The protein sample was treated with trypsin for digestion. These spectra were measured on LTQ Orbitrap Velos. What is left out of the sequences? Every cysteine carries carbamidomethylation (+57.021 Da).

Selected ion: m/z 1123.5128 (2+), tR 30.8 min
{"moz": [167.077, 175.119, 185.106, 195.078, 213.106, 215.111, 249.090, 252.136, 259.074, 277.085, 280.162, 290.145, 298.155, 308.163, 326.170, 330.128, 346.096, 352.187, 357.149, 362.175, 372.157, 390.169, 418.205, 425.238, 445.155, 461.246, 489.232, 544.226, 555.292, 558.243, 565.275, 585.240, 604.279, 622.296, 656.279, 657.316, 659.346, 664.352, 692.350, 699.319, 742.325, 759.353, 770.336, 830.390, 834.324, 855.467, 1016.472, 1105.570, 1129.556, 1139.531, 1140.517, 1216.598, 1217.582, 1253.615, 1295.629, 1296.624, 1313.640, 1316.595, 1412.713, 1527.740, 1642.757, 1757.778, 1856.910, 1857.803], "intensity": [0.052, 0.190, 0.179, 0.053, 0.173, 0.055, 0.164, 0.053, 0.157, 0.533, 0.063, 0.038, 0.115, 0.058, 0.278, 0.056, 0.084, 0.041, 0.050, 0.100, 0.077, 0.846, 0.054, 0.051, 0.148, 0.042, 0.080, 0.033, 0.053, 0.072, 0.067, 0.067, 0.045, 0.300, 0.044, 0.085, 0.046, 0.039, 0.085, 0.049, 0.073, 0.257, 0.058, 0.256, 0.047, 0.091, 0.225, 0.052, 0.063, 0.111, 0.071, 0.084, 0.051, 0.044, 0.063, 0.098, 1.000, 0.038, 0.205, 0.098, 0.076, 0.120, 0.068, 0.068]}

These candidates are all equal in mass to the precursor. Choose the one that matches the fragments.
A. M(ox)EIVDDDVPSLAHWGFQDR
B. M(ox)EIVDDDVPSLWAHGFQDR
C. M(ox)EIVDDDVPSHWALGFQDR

Option B. Compare the matched b and y ions: 18 for A, 20 for B and 17 for C.

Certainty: 99%
Marked peaks: y1 +R (175.119) | y2 +D (290.145) | y3 +Q (418.205) | y4 +F (565.275) | y5 +G (622.296) | y6 +H (759.353) | y7 +A (830.390) | y8 +W (1016.472) | y9 +L (1129.556) | y10 +S (1216.598) | y11 +P (1313.640) | y11++ (657.316) | y12 +V (1412.713) | y13 +D (1527.740) | y14 +D (1642.757) | y15 +D (1757.778) | b2 +M(ox)E (277.085) | b3 +I (390.169) | b4 +V (489.232) | b7 +DDD (834.324) | y5-H2O (604.279) | y6-NH3 (742.325) | y11-H2O (1295.629) | y11-NH3 (1296.624) | b2-H2O (259.074) | b3-CH4SO (326.170) | b3-H2O (372.157) | b4-CH4SO (425.238) | a2 (249.090) | a3 (362.175) | a4 (461.246) | internal VDD (330.128) | internal VDDD (445.155) | internal PSLWA (555.292) | internal PSLWAH (692.350)